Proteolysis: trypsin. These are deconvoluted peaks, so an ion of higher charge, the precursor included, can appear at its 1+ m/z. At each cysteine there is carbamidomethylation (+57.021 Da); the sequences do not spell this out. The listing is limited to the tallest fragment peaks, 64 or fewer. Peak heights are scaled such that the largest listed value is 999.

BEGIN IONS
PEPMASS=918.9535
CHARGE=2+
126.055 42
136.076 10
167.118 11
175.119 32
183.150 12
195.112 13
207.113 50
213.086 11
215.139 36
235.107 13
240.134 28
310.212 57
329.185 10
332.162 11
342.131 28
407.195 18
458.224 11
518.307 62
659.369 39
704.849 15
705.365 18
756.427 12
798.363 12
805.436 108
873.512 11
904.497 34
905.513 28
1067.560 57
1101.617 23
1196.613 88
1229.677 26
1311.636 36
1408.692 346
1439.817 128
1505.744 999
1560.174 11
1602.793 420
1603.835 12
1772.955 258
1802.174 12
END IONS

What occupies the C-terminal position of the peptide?
R = arginine.

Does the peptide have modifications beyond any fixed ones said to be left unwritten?
None.

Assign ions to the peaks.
{"136.076": "Imm-Y", "167.118": "int PP-CO", "175.119": "y1", "195.112": "int PP", "207.113": "a2", "213.086": "int PD", "235.107": "b2", "332.162": "b3", "342.131": "int PDE", "407.195": "int PPPD", "518.307": "y4", "704.849": "y11(2+)", "805.436": "y6", "904.497": "y7", "1067.560": "y8", "1196.613": "y9", "1311.636": "y10", "1408.692": "y11", "1505.744": "y12", "1602.793": "y13"}

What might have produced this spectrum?
1) SFPPPDEYVTWPVFR (99%)

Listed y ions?
y1, y4, y6, y7, y8, y9, y10, y11, y12 and y13.

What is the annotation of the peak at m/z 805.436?
m/z 805.436 represents y6, namely the last 6 residues (TWPVFR), charge 1+.

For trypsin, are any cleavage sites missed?
Count: 0.

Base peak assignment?
At m/z 1505.744 the ion is y12, which denotes the last 12 residues (PPDEYVTWPVFR), charge 1+.